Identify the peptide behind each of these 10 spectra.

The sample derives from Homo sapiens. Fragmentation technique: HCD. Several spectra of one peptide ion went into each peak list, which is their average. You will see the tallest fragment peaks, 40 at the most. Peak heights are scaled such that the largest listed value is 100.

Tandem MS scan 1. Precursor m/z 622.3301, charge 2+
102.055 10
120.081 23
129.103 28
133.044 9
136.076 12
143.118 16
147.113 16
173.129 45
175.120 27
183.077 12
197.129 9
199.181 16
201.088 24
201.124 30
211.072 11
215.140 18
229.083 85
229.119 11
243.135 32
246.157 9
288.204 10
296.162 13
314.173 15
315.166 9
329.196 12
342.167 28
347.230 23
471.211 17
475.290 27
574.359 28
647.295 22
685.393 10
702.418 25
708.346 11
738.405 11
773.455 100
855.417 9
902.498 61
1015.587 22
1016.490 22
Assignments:
147.113 y1 +K
347.230 y3 +SL
475.290 y4 +Q
574.359 y5 +V
702.418 y6 +Q
773.455 y7 +A
902.498 y8 +E
1015.587 y9 +L
229.083 b2 +[Acetyl]-AD
342.167 b3 +L
471.211 b4 +E
129.103 y1-18
685.393 y6-17
211.072 b2-18
201.088 a2
314.173 a3
173.129 int(SL-28)
201.124 int(SL)
215.140 int(LE-28)
229.119 int(DL)
243.135 int(LE)
315.166 int(VQS)
102.055 imm E
Interpretation: [Acetyl]-ADLEAQVQSLK [confident, 99%]

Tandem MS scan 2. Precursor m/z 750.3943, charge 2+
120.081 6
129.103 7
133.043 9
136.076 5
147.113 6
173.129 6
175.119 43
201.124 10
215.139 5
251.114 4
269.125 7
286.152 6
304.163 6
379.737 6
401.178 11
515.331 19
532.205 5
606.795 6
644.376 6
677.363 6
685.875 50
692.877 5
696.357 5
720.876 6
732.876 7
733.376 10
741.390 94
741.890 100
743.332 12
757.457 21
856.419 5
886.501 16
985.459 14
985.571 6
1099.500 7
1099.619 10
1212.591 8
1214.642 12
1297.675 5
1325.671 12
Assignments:
175.119 y1 +R
515.331 y4 +NLI
644.376 y5 +E
757.457 y6 +L
886.501 y7 +E
985.571 y8 +V
1099.619 y9 +N
1214.642 y10 +D
685.875 y11^2+ +R
286.152 b2 +ER
401.178 b3 +D
743.332 b6 +NVE
856.419 b7 +L
985.459 b8 +E
1099.500 b9 +N
1212.591 b10 +L
606.795 b10^2+
1325.671 b11 +I
677.363 y11-17^2+
269.125 b2-17
1297.675 a11
741.390 prec-18^2+
741.890 prec-18^2+ isotope
Interpretation: ERDNVELENLIR [confident, 99%]

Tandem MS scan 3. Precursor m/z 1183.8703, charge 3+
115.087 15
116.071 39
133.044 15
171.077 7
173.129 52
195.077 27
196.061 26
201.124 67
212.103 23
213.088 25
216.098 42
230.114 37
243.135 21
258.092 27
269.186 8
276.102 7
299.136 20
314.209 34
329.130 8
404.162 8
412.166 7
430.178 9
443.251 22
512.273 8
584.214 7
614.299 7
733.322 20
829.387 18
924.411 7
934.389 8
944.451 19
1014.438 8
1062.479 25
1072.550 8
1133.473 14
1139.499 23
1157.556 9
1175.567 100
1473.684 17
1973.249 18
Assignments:
116.071 y1 +P
230.114 y2 +N
944.451 y9
1072.550 y10 +K
1139.499 y21^2+
201.124 b2 +SL
314.209 b3 +L
443.251 b4 +E
934.389 b8
1062.479 b9 +K
1175.567 b10 +L
1473.684 b13 +PSN
212.103 y2-18
213.088 y2-17
829.387 y8-18
512.273 b5-18
1157.556 b10-18
173.129 a2
216.098 int(TN)
243.135 int(LE)
258.092 int(PC[Carbamidomethyl])
299.136 int(PSN)
329.130 int(PC[Carbamidomethyl]A)
404.162 int(DC[Carbamidomethyl]K)
430.178 int(PC[Carbamidomethyl]AT)
614.299 int(PIGSC[Carbamidomethyl]V)
133.044 imm C(cam)
Interpretation: SLLESEDC[Carbamidomethyl]KLPSNPC[Carbamidomethyl]ATTNAC[Carbamidomethyl]EKPIGSC[Carbamidomethyl]VTNP [probable, 90%]

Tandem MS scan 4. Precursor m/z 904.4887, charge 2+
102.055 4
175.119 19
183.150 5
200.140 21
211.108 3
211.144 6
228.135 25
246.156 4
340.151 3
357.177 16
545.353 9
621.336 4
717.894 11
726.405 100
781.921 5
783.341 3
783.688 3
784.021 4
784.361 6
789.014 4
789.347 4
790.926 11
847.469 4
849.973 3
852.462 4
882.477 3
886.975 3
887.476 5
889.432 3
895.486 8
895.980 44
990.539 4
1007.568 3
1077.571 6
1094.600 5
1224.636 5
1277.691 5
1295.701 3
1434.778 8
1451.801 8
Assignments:
175.119 y1 +R
545.353 y4 +TLR
1007.568 y8
1094.600 y9 +S
621.336 y10^2+ +F
1451.801 y12 +PL
726.405 y12^2+
790.926 y13^2+ +E
847.469 y14^2+ +L
228.135 b2 +NL
357.177 b3 +E
990.539 y8-17
1077.571 y9-17
1224.636 y10-17
1434.778 y12-17
717.894 y12-17^2+
781.921 y13-18^2+
211.108 b2-17
340.151 b3-17
200.140 a2
895.486 prec-18^2+
895.980 prec-17^2+
183.150 int(PL-28)
211.144 int(PL)
102.055 imm E
Interpretation: NLEPLFSGYIETLRR [confident, 99%]

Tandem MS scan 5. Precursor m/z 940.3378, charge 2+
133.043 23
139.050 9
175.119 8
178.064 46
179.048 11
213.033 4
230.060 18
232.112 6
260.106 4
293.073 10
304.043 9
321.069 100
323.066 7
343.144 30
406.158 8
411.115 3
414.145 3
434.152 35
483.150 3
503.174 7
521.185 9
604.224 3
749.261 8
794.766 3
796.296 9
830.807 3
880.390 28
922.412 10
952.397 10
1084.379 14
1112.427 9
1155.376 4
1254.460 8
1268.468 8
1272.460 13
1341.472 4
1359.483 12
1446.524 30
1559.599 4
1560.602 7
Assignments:
796.296 y7
952.397 y8 +R
1112.427 y9 +C[Carbamidomethyl]
1272.460 y10 +C[Carbamidomethyl]
1359.483 y11 +S
1446.524 y12 +S
1559.599 y13 +I
321.069 b2 +C[Carbamidomethyl]C[Carbamidomethyl]
434.152 b3 +I
521.185 b4 +S
1084.379 b8
1268.468 b10 +PS
794.766 b12^2+ +C[Carbamidomethyl]C[Carbamidomethyl]
1341.472 y11-18
503.174 b4-18
133.043 a1
293.073 a2
406.158 a3
232.112 int(C[Carbamidomethyl]V-28)
260.106 int(C[Carbamidomethyl]V)
604.224 int(PSC[Carbamidomethyl]C[Carbamidomethyl]V)
1560.602 y13 isotope
Interpretation: C[Carbamidomethyl]C[Carbamidomethyl]ISSC[Carbamidomethyl]C[Carbamidomethyl]RPSC[Carbamidomethyl]C[Carbamidomethyl]VSS [confident, 99%]

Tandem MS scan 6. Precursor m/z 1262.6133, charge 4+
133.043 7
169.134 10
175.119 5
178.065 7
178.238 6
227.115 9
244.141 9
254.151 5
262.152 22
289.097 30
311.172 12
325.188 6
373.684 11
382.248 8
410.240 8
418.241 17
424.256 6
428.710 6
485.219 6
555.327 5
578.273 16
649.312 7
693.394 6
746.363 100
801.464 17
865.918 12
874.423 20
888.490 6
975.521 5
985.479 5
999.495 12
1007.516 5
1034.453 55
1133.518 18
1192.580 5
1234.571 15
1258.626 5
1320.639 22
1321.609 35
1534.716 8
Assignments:
175.119 y1 +R
262.152 y2 +S
418.241 y4 +GV
578.273 y5 +C[Carbamidomethyl]
649.312 y6 +A
746.363 y7 +P
373.684 y7^2+
874.423 y8 +Q
1034.453 y9 +C[Carbamidomethyl]
1133.518 y10 +V
1234.571 y11 +T
1321.609 y12 +S
1534.716 y15 +GGV
865.918 y17^2+ +PV
244.141 b2 +SR
555.327 b5 +PLT
801.464 b7 +FV
888.490 b8 +S
975.521 b9 +S
1192.580 b11 +GC[Carbamidomethyl]
1320.639 b12 +Q
428.710 y8-18^2+
227.115 b2-17
1007.516 b20-17^2+
254.151 int(PVG)
289.097 int(C[Carbamidomethyl]Q)
311.172 int(PVGG)
325.188 int(QPV)
410.240 int(PVGGV)
424.256 int(PVGGI)
485.219 int(VC[Carbamidomethyl]QP)
133.043 imm C(cam)
Interpretation: SRPLTFVSSGC[Carbamidomethyl]QPLGGISSVC[Carbamidomethyl]QPVGGISTVC[Carbamidomethyl]QPVGGVSTVC[Carbamidomethyl]QPAC[Carbamidomethyl]GVSR [probable, 90%]

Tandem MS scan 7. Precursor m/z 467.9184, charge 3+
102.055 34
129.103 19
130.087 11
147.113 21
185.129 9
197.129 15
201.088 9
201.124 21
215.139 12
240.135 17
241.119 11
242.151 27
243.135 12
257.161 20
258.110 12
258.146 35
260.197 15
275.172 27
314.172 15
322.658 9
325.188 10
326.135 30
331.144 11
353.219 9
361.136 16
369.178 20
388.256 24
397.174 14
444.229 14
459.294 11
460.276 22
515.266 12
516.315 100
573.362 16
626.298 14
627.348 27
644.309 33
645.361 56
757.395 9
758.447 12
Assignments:
147.113 y1 +K
275.172 y2 +Q
388.256 y3 +L
459.294 y4 +A
516.315 y5 +G
645.361 y6 +E
758.447 y7 +L
331.144 b2 +[Acetyl]-C[Carbamidomethyl]K
444.229 b3 +L
515.266 b4 +A
644.309 b5 +E
322.658 b5^2+
757.395 b6 +L
129.103 y1-18
130.087 y1-17
257.161 y2-18
627.348 y6-18
626.298 b5-18
185.129 int(LA)
201.088 int(AE)
215.139 int(EL-28)
242.151 int(LQ)
243.135 int(EL)
258.110 int(EGA)
314.172 int(LAE)
102.055 imm E
Interpretation: [Acetyl]-C[Carbamidomethyl]KLAELEGALQK [confident, 99%]

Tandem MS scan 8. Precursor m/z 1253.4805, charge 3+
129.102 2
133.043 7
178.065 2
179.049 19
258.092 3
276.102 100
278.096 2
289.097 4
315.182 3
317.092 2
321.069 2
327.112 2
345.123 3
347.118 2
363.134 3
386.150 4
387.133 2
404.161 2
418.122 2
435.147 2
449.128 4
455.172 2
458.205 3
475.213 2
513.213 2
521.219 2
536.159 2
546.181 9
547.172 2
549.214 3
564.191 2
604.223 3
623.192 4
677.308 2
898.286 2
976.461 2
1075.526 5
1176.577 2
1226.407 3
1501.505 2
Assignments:
179.049 y1 +C[Carbamidomethyl]
276.102 y2 +P
404.161 y3 +Q
564.191 y4 +C[Carbamidomethyl]
898.286 y7 +SSC[Carbamidomethyl]
1501.505 y12
363.134 b3 +TTC[Carbamidomethyl]
549.214 b4 +W
677.308 b5 +K
976.461 b8 +PTT
1075.526 b9 +V
1176.577 b10 +T
258.092 y2-18
386.150 y3-18
387.133 y3-17
546.181 y4-18
345.123 b3-18
521.219 a4
289.097 int(C[Carbamidomethyl]Q)
315.182 int(WK)
321.069 int(C[Carbamidomethyl]C[Carbamidomethyl])
347.118 int(C[Carbamidomethyl]W)
418.122 int(PC[Carbamidomethyl]C[Carbamidomethyl])
449.128 int(C[Carbamidomethyl]C[Carbamidomethyl]Q)
475.213 int(C[Carbamidomethyl]WK)
536.159 int(SC[Carbamidomethyl]C[Carbamidomethyl]Q)
604.223 int(PSC[Carbamidomethyl]C[Carbamidomethyl]V)
133.043 imm C(cam)
Interpretation: TTC[Carbamidomethyl]WKPTTVTTC[Carbamidomethyl]SSTPC[Carbamidomethyl]C[Carbamidomethyl]QPSC[Carbamidomethyl]C[Carbamidomethyl]VSSC[Carbamidomethyl]C[Carbamidomethyl]QPC[Carbamidomethyl] [probable, 90%]

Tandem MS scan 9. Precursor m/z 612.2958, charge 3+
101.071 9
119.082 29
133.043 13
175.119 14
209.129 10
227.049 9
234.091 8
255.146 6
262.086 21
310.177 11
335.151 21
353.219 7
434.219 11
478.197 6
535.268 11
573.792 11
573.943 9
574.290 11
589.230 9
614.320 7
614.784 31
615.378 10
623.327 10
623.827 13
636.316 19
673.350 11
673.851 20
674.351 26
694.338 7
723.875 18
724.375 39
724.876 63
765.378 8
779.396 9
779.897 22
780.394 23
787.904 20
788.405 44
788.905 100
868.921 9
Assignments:
175.119 y1 +R
335.151 y2 +C[Carbamidomethyl]
434.219 y3 +V
673.350 y10^2+
723.875 y11^2+ +T
788.405 y12^2+ +E
614.320 y9-17^2+
779.396 y12-18^2+
133.043 imm C(cam)
Interpretation: VC[Carbamidomethyl]ETTLFNIHWVC[Carbamidomethyl]R [probable, 90%]

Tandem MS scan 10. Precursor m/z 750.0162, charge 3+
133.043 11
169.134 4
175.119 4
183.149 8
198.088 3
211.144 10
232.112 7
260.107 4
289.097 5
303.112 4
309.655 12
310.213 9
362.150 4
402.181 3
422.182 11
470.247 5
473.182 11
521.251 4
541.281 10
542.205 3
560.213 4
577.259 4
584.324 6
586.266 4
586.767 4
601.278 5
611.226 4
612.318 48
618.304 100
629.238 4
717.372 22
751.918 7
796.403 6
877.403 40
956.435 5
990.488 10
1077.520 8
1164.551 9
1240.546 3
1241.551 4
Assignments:
175.119 y1 +R
422.182 y3 +SC[Carbamidomethyl]
521.251 y4 +V
618.304 y5 +P
309.655 y5^2+
717.372 y6 +V
877.403 y7 +C[Carbamidomethyl]
990.488 y8 +L
1077.520 y9 +S
1164.551 y10 +S
211.144 b2 +PI
310.213 b3 +V
470.247 b4 +C[Carbamidomethyl]
541.281 b5 +A
612.318 b6 +A
796.403 b8 +PS
956.435 b9 +C[Carbamidomethyl]
601.278 y5-17
1240.546 b12-18
183.149 a2
584.324 a6
232.112 int(VC[Carbamidomethyl]-28)
260.107 int(VC[Carbamidomethyl])
289.097 int(C[Carbamidomethyl]Q)
303.112 int(C[Carbamidomethyl]AA)
402.181 int(VC[Carbamidomethyl]AA)
473.182 int(PSC[Carbamidomethyl]Q)
560.213 int(PSC[Carbamidomethyl]QS)
133.043 imm C(cam)
1241.551 b12-18 isotope
Interpretation: PIVC[Carbamidomethyl]AAPSC[Carbamidomethyl]QSSLC[Carbamidomethyl]VPVSC[Carbamidomethyl]R [confident, 99%]